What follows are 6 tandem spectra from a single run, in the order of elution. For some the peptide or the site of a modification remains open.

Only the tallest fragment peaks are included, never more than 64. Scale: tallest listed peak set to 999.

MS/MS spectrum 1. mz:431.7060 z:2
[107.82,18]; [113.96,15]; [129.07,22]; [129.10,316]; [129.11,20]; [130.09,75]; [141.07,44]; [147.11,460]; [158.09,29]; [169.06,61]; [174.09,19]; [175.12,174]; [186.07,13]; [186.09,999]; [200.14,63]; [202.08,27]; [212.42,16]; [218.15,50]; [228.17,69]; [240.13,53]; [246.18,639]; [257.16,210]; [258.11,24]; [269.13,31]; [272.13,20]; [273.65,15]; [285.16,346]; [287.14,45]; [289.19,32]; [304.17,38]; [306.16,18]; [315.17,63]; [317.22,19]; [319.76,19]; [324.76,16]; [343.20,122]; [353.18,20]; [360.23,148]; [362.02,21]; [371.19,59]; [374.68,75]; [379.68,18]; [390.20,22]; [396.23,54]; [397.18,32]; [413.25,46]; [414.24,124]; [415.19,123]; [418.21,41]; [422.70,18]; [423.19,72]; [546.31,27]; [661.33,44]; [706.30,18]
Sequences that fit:
  NSDKNER (highly likely)
Molecular formula: C32H55N13O15
Calculated monoisotopic mass: 861.3941 Da
Source protein: thymine-DNA glycosylase (nth1, Q6LZT6)
Protein's organism: Methanococcus maripaludis
Observed mass: 861.397 Da
Fragment ions:
- 175.12: y1
- 374.68: y6++
- 423.19: precursor-NH3++
- 287.14: y2-NH3
- 661.33: y5
- 418.21: y3
- 304.17: y2
- 158.09: y1-NH3
- 546.31: y4
- 202.08: b2
- 129.11: immonium R
- 174.09: a2
- 422.70: precursor-H2O++
- 273.65: y4++

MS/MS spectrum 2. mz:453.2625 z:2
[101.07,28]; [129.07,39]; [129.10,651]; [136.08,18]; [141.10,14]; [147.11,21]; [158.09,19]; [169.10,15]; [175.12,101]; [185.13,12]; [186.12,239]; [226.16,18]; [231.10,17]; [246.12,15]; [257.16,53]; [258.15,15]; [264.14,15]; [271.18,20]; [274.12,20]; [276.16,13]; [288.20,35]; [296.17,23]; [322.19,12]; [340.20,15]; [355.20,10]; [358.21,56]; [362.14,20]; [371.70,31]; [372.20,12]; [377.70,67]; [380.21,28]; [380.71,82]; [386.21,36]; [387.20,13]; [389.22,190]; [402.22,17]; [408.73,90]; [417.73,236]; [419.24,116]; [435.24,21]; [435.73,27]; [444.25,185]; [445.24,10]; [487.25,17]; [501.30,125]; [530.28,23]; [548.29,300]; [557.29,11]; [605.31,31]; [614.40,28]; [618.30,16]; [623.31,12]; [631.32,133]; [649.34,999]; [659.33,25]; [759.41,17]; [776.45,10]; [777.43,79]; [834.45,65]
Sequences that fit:
  QYIPKEK (highly likely)
Molecular formula: C42H68N10O12
Calculated monoisotopic mass: 904.5018 Da
Source protein: Walker type ATPase (MMP0593, Q6LZN1)
Protein's organism: Methanococcus maripaludis
Observed mass: 904.510 Da
Fragment ions:
- 129.10: y1-H2O
- 444.25: precursor-H2O++
- 501.30: y4
- 101.07: a1
- 147.11: y1
- 274.12: b2-H2O
- 136.08: immonium Y
- 759.41: b6
- 258.15: y2-H2O
- 264.14: a2
- 276.16: y2
- 387.20: b3-H2O
Probably mixed in: AGKTEMLR (2+, m/z 453.25): b2 129.07, y1 175.12, b3 257.16, y2 288.20, b4 358.21, y3 419.24, b5 487.25, y4 548.29, b6 618.30, y5 649.34, y6 777.43, y7 834.45

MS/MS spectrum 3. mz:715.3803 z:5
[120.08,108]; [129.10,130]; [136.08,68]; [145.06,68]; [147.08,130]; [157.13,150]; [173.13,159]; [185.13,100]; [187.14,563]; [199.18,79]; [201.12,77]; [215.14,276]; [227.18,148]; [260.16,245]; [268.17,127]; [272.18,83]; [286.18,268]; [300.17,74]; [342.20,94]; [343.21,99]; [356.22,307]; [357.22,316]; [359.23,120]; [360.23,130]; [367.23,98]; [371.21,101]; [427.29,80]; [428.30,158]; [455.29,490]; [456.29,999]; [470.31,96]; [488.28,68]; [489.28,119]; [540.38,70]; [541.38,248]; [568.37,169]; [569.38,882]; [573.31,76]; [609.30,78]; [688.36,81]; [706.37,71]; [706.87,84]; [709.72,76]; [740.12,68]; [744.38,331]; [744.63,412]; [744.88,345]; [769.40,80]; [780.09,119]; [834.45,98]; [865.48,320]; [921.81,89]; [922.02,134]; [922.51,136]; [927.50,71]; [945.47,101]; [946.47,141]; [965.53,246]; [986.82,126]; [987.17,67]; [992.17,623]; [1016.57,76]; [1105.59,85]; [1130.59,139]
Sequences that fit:
  TIAITVPDNFYTIVAERHEEEKPEEVVSTKK (about even)
Observed mass: 3571.865 Da
Fragment ions:
- 992.17: y25+++
- 187.14: a2
- 215.14: b2
- 286.18: b3
- 129.10: y1-H2O
- 268.17: b3-H2O
- 359.23: y3-NH3
- 780.09: y20+++
- 120.08: immonium F
- 834.45: y21+++
- 1016.57: y9
- 136.08: immonium Y

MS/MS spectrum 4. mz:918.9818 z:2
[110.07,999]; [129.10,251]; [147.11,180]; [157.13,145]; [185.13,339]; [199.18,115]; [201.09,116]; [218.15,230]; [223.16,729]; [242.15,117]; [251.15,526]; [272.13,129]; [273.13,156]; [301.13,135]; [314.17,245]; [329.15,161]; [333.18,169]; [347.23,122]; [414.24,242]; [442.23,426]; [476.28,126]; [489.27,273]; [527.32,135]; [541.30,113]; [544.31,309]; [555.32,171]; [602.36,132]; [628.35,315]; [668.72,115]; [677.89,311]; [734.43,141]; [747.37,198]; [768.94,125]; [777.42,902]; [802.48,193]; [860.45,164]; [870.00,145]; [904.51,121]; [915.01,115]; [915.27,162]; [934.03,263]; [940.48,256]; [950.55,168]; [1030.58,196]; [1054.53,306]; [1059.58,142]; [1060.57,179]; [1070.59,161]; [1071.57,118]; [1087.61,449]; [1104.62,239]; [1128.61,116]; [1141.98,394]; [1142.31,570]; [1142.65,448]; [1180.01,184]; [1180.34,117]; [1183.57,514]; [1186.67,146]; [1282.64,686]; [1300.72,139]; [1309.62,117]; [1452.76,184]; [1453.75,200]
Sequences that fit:
  IAEAGIVENYPGFESIK (almost certain)
Molecular formula: C84H129N19O27
Calculated monoisotopic mass: 1835.9305 Da
Source protein: Thioredoxin reductase (trxB, Q6LYN1)
Protein's organism: Methanococcus maripaludis
Observed mass: 1835.949 Da
Fragment ions:
- 777.42: y7
- 1282.64: y11
- 1183.57: y10
- 442.23: b5
- 185.13: b2
- 1054.53: y9
- 940.48: y8
- 129.10: y1-H2O
- 314.17: b3
- 414.24: a5
- 1452.76: y13
- 147.11: y1
- 555.32: b6
- 329.15: internal AEAG
- 157.13: a2
- 527.32: a6
- 272.13: internal AEA
- 476.28: y4
- 347.23: y3
- 242.15: internal AGI
Probably mixed in: HIITTRVEHPAVLSLAQHLEKNGVEVSLLGVDAK (4+, m/z 919.28): y2 218.15, b2 251.15, y3 333.18, y5 489.27, b8 950.55, y10 1030.58, b9 1087.61, y12 1186.67, y13 1300.72

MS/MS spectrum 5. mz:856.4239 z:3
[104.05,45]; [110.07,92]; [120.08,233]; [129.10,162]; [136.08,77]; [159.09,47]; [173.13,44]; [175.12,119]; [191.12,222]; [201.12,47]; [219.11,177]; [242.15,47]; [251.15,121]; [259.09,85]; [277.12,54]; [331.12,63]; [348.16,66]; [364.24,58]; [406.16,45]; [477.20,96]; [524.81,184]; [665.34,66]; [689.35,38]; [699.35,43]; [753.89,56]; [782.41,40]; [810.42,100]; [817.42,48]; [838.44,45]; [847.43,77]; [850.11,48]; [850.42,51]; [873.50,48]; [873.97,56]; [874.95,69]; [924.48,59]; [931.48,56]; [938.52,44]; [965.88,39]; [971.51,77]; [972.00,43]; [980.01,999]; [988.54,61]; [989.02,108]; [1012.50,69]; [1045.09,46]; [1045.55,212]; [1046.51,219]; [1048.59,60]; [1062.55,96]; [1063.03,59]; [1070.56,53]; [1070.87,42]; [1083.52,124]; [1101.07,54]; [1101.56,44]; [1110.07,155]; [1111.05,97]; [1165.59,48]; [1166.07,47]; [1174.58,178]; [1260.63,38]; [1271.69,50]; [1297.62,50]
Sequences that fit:
  AFEEMPLEIEAEAQTVYFHRR selected as M+1 (highly likely)
Molecular formula: C115H172N30O35S
Calculated monoisotopic mass: 2565.2322 Da
Observed mass: 2566.250 Da (M+1 peak)
Fragment ions:
- 980.01: y16++
- 120.08: immonium F
- 191.12: a2
- 1045.55: y17++
- 1174.58: y19++
- 219.11: b2
- 1110.07: y18++
- 175.12: y1
- 810.42: y13++
- 477.20: b4
- 110.07: immonium H
- 259.09: internal EE
- 971.51: y16-NH3++
- 136.08: immonium Y
- 874.95: y14++
- 348.16: b3
- 931.48: y15++
- 753.89: y12++
- 277.12: internal FE
- 1101.07: y18-H2O++
- 850.42: precursor-NH3+++
- 1165.59: y19-H2O++
- 1166.07: y19-NH3++
- 201.12: internal TV
- 104.05: immonium M
- 406.16: internal FEE
- 173.13: internal TV-CO
- 1101.56: y18-NH3++
- 689.35: y11++

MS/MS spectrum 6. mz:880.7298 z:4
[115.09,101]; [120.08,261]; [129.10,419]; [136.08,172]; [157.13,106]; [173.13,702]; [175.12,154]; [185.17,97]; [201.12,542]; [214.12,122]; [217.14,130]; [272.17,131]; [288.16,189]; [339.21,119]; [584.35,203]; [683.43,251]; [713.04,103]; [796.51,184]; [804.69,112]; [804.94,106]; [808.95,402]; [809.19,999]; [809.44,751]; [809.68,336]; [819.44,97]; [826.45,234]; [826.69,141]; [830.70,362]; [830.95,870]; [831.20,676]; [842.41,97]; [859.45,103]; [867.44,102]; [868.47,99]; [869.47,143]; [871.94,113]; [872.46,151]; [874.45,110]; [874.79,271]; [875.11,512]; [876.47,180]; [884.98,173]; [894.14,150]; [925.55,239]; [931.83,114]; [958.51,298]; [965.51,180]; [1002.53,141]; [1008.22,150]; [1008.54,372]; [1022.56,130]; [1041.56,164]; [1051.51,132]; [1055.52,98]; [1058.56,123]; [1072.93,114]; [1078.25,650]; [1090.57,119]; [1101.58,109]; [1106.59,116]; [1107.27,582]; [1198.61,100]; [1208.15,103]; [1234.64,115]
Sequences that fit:
  SLSPLQTIHEGLEAKFGELESAEKELVAQLPR (almost certain)
Molecular formula: C156H255N41O51
Calculated monoisotopic mass: 3518.8621 Da
Source protein: Mechanosensitive ion channel family protein (DVU_1544, Q72BU0)
Protein's organism: Nitratidesulfovibrio vulgaris
Observed mass: 3518.890 Da
Fragment ions:
- 830.95: y30++++ 13C
- 173.13: a2
- 831.20: y30++++ 13C2
- 1078.25: y29+++
- 1107.27: y30+++
- 201.12: b2
- 830.70: y30++++
- 958.51: y17++
- 120.08: immonium F
- 683.43: y6
- 925.55: y8
- 584.35: y5
- 288.16: b3
- 796.51: y7
- 965.51: y26+++
- 876.47: b16++
- 884.98: y16++
- 175.12: y1
- 1008.22: y27+++
- 894.14: y24+++
- 272.17: y2
- 1022.56: y18++
- 1090.57: b20++
- 339.21: internal PLQ
- 1106.59: b10
- 931.83: y25+++

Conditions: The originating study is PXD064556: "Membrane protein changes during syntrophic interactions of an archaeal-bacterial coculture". Species listed for the study: Nitratidesulfovibrio vulgaris str. Hildenborough and Methanococcus maripaludis S2. Conditions of this sample: material: whole cells; medium: CCMA medium, anaerobic, 37 °C; time: stationary phase. For digestion, trypsin was used. Acquired on Orbitrap Exploris 480 with HCD.